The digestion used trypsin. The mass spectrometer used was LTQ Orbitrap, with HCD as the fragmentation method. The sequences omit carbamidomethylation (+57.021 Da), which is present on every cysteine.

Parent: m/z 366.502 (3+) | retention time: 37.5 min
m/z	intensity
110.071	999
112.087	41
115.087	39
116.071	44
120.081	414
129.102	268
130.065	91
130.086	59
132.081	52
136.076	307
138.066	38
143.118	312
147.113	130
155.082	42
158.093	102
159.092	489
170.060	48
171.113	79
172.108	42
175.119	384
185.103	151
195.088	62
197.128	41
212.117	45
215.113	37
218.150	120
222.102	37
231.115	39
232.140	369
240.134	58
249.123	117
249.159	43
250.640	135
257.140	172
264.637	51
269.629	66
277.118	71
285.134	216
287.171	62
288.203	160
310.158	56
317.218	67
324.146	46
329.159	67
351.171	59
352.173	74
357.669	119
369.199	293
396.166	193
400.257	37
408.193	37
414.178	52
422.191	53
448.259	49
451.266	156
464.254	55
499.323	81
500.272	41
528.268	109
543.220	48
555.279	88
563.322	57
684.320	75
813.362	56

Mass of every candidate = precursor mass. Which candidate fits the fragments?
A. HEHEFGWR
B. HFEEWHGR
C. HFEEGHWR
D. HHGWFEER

The answer is HFEEWHGR, option B.

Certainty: near certain, 99%
Peaks accounted for: 110.071 imm. H, 159.092 imm. W, 120.081 imm. F, 175.119 y(1), 232.140 y(2), 369.199 y(3), 285.134 b(2), 396.166 b(3)-H2O, 257.140 a(2), 185.103 y(3)^2+, 249.123 internal FE-CO, 158.093 y(1)-NH3, 555.279 y(4), 684.320 y(5), 352.173 y(3)-NH3, 277.118 internal FE, 269.629 y(4)-NH3^2+, 195.088 internal HG, 813.362 y(6), 414.178 b(3), 543.220 b(4), 324.146 internal WH, 112.087 imm. R-NH3, 215.113 y(2)-NH3